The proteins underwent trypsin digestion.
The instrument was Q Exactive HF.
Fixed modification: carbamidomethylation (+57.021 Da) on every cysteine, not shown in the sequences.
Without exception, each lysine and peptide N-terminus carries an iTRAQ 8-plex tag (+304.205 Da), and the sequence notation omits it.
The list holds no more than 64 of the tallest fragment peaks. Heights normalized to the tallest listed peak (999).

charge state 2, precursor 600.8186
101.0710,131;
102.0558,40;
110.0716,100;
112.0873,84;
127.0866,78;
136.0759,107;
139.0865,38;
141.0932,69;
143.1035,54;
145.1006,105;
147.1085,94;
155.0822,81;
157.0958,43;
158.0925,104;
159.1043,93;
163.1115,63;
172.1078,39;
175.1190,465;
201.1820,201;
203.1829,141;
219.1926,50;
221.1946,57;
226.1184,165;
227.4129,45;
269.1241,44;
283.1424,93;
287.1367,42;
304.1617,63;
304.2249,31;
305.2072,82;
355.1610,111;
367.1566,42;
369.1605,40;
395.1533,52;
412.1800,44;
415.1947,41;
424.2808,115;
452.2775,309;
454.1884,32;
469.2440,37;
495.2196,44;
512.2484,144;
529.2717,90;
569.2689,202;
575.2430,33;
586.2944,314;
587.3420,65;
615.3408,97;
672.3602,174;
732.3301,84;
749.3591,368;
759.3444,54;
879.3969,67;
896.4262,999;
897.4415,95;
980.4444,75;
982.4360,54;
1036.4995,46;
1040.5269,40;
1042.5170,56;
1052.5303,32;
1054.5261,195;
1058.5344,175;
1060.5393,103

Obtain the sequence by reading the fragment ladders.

A neutral mass of 1199.623 Da follows from the precursor at m/z 600.8186 with charge 2+.

With water plus a proton (19.018) as the starting point, the y ladder from the C-terminus reads:
y1 175.1190: +156.1012 = R
y2 304.1617: +129.0427 = E
y4 529.2717: +225.1100 = a mass that would fit P + Q
y5 586.2944: +57.0227 = G
y6 749.3591: +163.0647 = Y
Between the last y ion and the whole peptide (MH+): 451.27 = F with the terminal +304.21

Reading the b ions from the N-terminus, with a proton (1.007) as the start:
b1 452.2775: +451.2702 = F with the terminal +304.21
b2 615.3408: +163.0633 = Y
b3 672.3602: +57.0194 = G

What the steps support is FYG(225.1100 Da)ER; they leave the rest open.

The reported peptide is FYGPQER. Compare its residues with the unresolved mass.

- PQ: calculated 225.111, observed 225.1100
The peptide's calculated mass is 1199.624 Da.

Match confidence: probable, 95%
Labelled peaks: {"175.1190": "y1", "749.3591": "y6", "586.2944": "y5", "452.2775": "b1", "569.2689": "y5-NH3", "672.3602": "b3", "512.2484": "y4-NH3", "101.0710": "immonium Q", "424.2808": "a1", "355.1610": "int PQE", "136.0759": "immonium Y", "158.0925": "y1-NH3", "615.3408": "b2", "283.1424": "int GPQ", "529.2717": "y4", "732.3301": "y6-NH3", "112.0873": "immonium R-NH3", "587.3420": "a2", "304.1617": "y2", "412.1800": "int GPQE", "287.1367": "y2-NH3", "415.1947": "y3-NH3", "102.0558": "immonium E"}